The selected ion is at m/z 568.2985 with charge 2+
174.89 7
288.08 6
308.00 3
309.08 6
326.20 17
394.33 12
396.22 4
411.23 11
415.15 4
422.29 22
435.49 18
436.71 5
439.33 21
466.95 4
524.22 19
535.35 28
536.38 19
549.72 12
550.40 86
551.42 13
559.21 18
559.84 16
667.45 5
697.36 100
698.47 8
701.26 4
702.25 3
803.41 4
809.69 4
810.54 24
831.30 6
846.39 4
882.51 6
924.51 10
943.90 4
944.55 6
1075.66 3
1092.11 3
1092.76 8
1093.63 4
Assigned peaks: y3 = 435.49, y4 = 550.40, y5 = 697.36, y6 = 810.54, y7 = 924.51, b3 = 326.20, b4 = 439.33, b6 = 701.26, b3-NH3 = 309.08, b4-NH3 = 422.29, b8-NH3 = 944.55, a4 = 411.23, precursor-H2O(2+) = 559.21, y4 iso1 = 551.42, y5 iso1 = 698.47
Call: [Delta:H(2)C(2)]-QGNLFDFLR
Match probability: 80%
Competing matches: -
Neutral mass: 1134.582 Da

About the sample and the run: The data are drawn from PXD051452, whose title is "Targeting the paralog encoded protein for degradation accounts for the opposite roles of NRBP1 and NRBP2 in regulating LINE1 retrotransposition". Species of origin: Homo sapiens. Enzyme: trypsin. Fragment m/z values are accurate only to about 0.5.